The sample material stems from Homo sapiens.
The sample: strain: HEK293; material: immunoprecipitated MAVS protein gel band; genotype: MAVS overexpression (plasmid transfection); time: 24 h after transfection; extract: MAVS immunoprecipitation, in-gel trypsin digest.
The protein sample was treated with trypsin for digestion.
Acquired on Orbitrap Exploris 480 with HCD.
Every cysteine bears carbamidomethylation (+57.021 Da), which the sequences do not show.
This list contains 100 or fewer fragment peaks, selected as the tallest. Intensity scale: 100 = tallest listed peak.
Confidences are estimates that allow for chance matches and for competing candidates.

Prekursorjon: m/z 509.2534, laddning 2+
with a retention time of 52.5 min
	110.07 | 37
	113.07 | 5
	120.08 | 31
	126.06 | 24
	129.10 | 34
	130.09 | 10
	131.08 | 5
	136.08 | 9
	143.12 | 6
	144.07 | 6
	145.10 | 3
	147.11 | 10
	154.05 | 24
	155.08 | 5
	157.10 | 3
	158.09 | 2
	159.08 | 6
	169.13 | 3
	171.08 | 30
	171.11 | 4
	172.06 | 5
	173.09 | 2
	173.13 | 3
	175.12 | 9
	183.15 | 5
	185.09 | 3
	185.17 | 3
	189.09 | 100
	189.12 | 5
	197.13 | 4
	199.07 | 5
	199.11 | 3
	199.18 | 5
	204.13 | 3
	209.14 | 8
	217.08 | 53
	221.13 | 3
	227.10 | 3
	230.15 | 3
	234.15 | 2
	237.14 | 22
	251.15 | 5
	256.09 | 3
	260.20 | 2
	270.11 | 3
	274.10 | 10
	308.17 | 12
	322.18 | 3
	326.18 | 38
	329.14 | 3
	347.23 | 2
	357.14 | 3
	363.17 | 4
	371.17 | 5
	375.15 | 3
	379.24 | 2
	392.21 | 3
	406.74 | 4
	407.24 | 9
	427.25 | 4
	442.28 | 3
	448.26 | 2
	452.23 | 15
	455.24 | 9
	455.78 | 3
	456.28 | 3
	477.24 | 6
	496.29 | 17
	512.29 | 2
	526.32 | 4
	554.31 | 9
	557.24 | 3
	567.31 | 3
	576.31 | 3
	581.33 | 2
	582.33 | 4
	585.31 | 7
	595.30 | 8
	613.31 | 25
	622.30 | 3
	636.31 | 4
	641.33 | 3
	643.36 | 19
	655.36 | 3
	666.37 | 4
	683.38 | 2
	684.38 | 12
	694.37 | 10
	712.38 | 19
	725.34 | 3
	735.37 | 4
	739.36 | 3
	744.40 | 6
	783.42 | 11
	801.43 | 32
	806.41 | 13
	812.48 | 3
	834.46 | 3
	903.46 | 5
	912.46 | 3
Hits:
1. SEGTFGIHVA (prob. 0.99)
Modified residues: none; Molecular formula: C45H68N12O15; Calculated monoisotopic mass: 1016.4927 Da; Explained intensity: 51%; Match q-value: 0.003; Species: Homo sapiens; Measured neutral mass: 1016.492 Da; Termini: one end was not made by the enzyme
Assigned peaks: immonium H 110.07, immonium F 120.08, int GT-CO 131.08, int GT 159.08, y(2)-H2O 171.11, a(2) 189.09, y(2) 189.12, b(2)-H2O 199.07, int HV-CO 209.14, b(2) 217.08, int HV 237.14, int IH 251.15, b(3)-H2O 256.09, b(3) 274.10, y(3)-H2O 308.17, y(6) 2+ 322.18, y(3) 326.18, b(4)-H2O 357.14, int GTFG 363.17, b(4) 375.15, y(8)-H2O 2+ 392.21, int GIHV 407.24, int FGIH 455.24, y(5) 496.29, y(6) 643.36, y(7) 744.40, y(8)-H2O 783.42, y(8) 801.43, y(9)-H2O 912.46